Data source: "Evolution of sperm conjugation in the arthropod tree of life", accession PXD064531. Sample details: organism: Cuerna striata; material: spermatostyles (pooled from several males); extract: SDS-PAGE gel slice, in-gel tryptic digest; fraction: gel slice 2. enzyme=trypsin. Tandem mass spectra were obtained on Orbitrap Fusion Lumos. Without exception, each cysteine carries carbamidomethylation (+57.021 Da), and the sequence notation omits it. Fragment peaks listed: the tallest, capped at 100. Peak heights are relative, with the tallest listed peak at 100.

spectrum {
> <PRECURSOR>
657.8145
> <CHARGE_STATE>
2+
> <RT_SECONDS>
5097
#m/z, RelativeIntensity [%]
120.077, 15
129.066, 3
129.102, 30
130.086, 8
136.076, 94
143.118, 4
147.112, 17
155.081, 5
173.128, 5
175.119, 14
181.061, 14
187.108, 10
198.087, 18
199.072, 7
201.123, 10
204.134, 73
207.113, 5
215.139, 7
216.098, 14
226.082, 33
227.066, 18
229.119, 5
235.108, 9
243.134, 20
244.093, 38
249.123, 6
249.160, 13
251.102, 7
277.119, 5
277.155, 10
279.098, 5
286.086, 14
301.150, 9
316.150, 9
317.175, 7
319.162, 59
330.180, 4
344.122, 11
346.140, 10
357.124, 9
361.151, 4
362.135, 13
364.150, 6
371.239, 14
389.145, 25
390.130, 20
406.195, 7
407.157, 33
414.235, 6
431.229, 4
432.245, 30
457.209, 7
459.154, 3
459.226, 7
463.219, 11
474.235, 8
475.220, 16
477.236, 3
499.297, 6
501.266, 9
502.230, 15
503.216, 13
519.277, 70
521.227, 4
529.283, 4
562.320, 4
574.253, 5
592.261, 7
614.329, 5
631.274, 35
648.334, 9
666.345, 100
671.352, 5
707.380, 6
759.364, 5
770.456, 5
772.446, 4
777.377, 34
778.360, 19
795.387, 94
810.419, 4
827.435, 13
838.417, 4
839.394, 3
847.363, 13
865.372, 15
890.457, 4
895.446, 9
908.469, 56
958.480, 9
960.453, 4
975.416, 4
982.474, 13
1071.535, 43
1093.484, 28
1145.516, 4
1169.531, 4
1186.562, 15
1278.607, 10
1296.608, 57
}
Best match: QDYLEFSLDGK
How sure: near certain, 99%
Mods: none
Matched intensity: 75%
Backbone bonds with an ion: 10 of 10
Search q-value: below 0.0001
Precursor neutral mass: 1313.614 Da
Residues whose order the peaks leave open: none
What each peak is: y1 = 147.112; y2 = 204.134; y3 = 319.162; y4 = 432.245; y5 = 519.277; y6 = 666.345; y7 = 795.387; y8 = 908.469; y9 = 1071.535; y10 = 1186.562; b2 = 244.093; b3 = 407.157; y1-H2O = 129.102; y1-NH3 = 130.086; y2-NH3 = 187.108; y3-H2O = 301.150; y4-H2O = 414.235; y5-H2O = 501.266; y6-H2O = 648.334; y7-H2O = 777.377; y7-NH3 = 778.360; y8-H2O = 890.457; y10-NH3 = 1169.531; b2-H2O = 226.082; b2-NH3 = 227.066; b3-H2O = 389.145; b3-NH3 = 390.130; b4-H2O = 502.230; b4-NH3 = 503.216; b5-H2O = 631.274; b7-H2O = 865.372; b9-H2O = 1093.484; a2 = 216.098; SL-CO internal = 173.128; SL internal = 201.123; FS-CO internal = 207.113; LE-CO internal = 215.139; LD internal = 229.119; FS internal = 235.108; LE internal = 243.134; EF-CO internal = 249.123; YL-CO internal = 249.160; DY-CO internal = 251.102; EF internal = 277.119; YL internal = 277.155; DY internal = 279.098; SLD internal = 316.150; EFS-H2O internal = 346.140; EFS internal = 364.150; YLE internal = 406.195; FSLD internal = 463.219; LEFS internal = 477.236; DYLE internal = 521.227; imm. Y = 136.076